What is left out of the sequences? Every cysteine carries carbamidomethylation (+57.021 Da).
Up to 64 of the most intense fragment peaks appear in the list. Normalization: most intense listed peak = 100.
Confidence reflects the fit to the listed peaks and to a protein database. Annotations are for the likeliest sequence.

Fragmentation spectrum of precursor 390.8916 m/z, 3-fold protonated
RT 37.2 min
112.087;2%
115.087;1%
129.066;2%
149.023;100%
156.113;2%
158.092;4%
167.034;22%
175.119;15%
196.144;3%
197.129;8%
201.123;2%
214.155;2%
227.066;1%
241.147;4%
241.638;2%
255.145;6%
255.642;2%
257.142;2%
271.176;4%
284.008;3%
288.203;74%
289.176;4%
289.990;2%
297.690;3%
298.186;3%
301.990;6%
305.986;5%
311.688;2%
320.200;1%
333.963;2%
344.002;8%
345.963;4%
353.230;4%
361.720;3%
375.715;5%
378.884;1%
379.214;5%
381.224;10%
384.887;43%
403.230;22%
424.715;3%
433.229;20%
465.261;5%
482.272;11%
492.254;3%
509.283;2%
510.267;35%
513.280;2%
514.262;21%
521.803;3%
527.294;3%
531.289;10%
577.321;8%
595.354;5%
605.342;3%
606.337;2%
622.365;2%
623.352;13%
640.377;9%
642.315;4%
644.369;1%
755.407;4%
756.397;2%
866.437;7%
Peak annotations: 112.087 [R-NH3 immonium], 158.092 [y1-NH3], 175.119 [y1], 214.155 [a2], 255.145 [b4-H2O++], 257.142 [y4-H2O++], 271.176 [y2-NH3], 288.203 [y2], 311.688 [b5-H2O++], 375.715 [b6-H2O++], 381.224 [b3-NH3], 384.887 [precursor-H2O+++], 403.230 [y3], 433.229 [b7-H2O++], 465.261 [y7++], 509.283 [b4-H2O], 510.267 [b4-NH3], 513.280 [y4-H2O], 514.262 [y4-NH3], 521.803 [y8++], 527.294 [b4], 531.289 [y4], 622.365 [b5-H2O], 623.352 [b5-NH3], 640.377 [b5], 644.369 [y5], 755.407 [y6-H2O], 866.437 [b7-NH3]
Leading candidate: QLRELQDLR (prob. 99%)
Elemental formula: C49H87N17O16; Mass error: +1.1 ppm; Matched intensity: 57%; From protein: Gamma-tubulin complex component 4 (TUBGCP4, Q9UGJ1); Location: 234-242; Precursor neutral mass: 1169.653 Da; Order not fixed by the main ion series: R3-E4

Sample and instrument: Sample: Homo sapiens. Enzyme used for proteolysis: trypsin. For these spectra the fragmentation method was HCD.